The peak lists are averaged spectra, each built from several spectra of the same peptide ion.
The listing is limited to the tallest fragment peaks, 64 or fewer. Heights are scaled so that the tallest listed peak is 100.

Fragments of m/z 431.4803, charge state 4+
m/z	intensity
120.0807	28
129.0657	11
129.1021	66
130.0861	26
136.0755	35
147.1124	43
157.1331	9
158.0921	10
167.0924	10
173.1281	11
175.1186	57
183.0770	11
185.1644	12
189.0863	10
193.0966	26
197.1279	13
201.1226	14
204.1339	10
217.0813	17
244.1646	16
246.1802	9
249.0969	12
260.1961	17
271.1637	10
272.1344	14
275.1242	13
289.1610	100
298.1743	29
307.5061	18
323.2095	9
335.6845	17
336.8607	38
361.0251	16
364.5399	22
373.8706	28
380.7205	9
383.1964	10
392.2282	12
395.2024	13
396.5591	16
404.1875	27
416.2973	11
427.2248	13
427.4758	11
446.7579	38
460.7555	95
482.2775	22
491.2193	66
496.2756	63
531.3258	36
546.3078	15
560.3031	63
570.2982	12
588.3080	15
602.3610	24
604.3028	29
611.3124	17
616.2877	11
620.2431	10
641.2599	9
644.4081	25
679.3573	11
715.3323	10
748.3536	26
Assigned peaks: 158.0921 y1-17, 173.1281 int LS-28, 175.1186 y1, 201.1226 int LS, 271.1637 b4(2+), 272.1344 y2-17, 289.1610 y2, 307.5061 b7(3+), 335.6845 b5(2+), 373.8706 b9(3+), 392.2282 b6(2+), 404.1875 y3, 427.2248 precursor-17(4+), 427.4758 precursor-17(4+) isotope, 460.7555 b7(2+), 491.2193 y4, 496.2756 b8(2+), 560.3031 b9(2+), 604.3028 y5, 715.3323 y6-17
First choice: IRRDELHAQLSN(deam)NR, probability 0.95
Modified residues: deamidation on N12; Chemical formula: C70H119N27O24; Share of listed intensity explained: 44%; Backbone bonds with an ion: 10 of 13

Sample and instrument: This one is from Escherichia coli. The method of fragmentation was HCD.